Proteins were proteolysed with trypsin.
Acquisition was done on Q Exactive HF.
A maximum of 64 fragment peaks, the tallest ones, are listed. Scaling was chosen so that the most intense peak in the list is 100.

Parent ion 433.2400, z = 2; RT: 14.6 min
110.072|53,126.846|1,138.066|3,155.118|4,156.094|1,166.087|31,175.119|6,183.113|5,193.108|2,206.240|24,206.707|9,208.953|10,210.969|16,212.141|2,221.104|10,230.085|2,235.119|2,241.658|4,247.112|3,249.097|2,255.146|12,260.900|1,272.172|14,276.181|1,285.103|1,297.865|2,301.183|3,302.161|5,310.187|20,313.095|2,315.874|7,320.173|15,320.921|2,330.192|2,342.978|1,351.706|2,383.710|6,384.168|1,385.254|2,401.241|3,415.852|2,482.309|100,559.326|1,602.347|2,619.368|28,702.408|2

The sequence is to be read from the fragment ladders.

The precursor ion (m/z 433.2400, charge 2+) has a neutral mass of 864.465 Da.

y ions read from the C-terminal end; the starting point is water plus a proton (19.018):
y1 175.119: +156.101 = R
y2 272.172: +97.053 = P
y3 385.254: +113.082 = L/I
y4 482.309: +97.055 = P
y5 619.368: +137.059 = H
From the end of the y ladder to the whole peptide (MH+): 246.10 = maybe M(+15.99) + V; order not shown

b ladder as read from the N-terminus, with a proton (1.007) as the base:
b2 247.112: +246.105 = maybe M(+15.99) + V; order not shown
b3 384.168: +137.056 = H

From these steps alone: <gap 246.105>HPLPR. Read L as L or I.

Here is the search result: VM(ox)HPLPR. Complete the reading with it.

VM(ox) weighs 246.104, for the gap of 246.105.
Its calculated mass is 864.464 Da, and the precursor gives 864.465.

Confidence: confident, 99%
Fragment assignments: 175.119 y1, 272.172 y2, 385.254 y3, 482.309 y4, 241.658 y4 2+, 619.368 y5, 310.187 y5 2+, 383.710 y6 2+, 247.112 b2, 384.168 b3, 255.146 y2-NH3, 602.347 y5-NH3, 702.408 y6-CH4SO, 351.706 y6-CH4SO 2+, 183.113 b2-CH4SO, 320.173 b3-CH4SO, 401.241 precursor-CH4SO 2+, 235.119 int(HP), 285.103 int(M(ox)H), 110.072 imm. H